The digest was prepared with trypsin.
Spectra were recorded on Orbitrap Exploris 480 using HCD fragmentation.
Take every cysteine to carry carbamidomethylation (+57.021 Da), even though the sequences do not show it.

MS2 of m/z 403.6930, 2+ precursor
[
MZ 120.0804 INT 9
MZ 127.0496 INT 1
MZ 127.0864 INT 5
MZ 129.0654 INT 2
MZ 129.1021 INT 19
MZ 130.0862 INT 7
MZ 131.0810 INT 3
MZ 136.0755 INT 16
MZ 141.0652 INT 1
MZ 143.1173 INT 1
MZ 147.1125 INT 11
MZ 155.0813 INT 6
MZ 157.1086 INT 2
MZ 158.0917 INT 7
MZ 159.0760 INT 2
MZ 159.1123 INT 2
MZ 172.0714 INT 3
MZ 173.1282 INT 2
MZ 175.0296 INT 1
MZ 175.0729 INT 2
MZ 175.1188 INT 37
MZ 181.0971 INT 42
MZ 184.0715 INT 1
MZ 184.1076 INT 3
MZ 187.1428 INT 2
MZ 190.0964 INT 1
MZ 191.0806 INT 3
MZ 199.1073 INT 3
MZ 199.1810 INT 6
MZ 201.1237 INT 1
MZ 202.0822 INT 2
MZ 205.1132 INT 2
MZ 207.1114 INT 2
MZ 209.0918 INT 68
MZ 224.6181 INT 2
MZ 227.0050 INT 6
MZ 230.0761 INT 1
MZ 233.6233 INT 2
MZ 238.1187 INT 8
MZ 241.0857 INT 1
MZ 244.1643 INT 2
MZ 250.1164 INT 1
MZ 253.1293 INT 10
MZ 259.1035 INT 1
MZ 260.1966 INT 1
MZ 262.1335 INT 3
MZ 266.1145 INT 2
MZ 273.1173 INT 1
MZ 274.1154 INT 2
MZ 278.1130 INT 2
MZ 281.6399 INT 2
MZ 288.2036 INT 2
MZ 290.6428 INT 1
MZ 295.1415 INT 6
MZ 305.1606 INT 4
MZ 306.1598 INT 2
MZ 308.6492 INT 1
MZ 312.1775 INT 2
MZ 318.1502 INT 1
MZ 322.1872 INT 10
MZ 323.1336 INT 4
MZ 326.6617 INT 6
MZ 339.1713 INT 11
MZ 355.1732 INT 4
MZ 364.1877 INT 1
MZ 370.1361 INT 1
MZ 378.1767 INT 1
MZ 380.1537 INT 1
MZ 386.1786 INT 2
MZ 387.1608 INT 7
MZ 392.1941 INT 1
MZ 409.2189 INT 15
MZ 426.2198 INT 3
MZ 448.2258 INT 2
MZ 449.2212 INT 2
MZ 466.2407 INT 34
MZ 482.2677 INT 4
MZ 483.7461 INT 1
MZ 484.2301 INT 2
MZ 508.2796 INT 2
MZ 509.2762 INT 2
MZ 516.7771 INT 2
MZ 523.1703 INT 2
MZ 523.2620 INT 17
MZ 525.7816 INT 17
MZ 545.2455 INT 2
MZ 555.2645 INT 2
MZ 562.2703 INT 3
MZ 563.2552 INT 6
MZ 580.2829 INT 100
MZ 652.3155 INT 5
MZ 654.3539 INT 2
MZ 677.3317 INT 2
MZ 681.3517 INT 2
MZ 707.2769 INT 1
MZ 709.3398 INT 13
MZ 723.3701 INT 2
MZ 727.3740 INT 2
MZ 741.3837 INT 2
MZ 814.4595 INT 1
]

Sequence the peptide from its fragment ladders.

With m/z 403.6930 and charge 2+, the precursor has a neutral mass of 805.371 Da.

y series, C-terminal end first, starting from the mass of water plus a proton (19.018):
y1 175.1188: +156.1010 = R
y2 322.1872: +147.0684 = F
y3 409.2189: +87.0317 = S
y4 466.2407: +57.0218 = G
y5 523.2620: +57.0213 = G
y6 580.2829: +57.0209 = G
y7 677.3317: +97.0488 = P
From the last y ion to the intact peptide (MH+): 129.05 = E

The matching peptide is EPGGGSFR; 805.372 Da is its calculated mass.

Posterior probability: 99%
Peak identities:
580.2829,y6
209.0918,b2-18
175.1188,y1
466.2407,y4
523.2620,y5
409.2189,y3
339.1713,y7^2+
322.1872,y2
253.1293,y5-18^2+
120.0804,imm F
158.0917,y1-17
563.2552,y6-17
155.0813,PG internal
127.0864,PG-28 internal
323.1336,b4-18
305.1606,y2-17
199.1073,a2
172.0714,GGG internal
262.1335,y5^2+
562.2703,y6-18
233.6233,y4^2+
281.6399,y6-18^2+
157.1086,y1-18
224.6181,y4-18^2+
677.3317,y7
266.1145,b3-18
448.2258,y4-18
202.0822,GGS internal
259.1035,GGGS internal
380.1537,b5-18
392.1941,y3-17
184.0715,GGS-18 internal
290.6428,y6^2+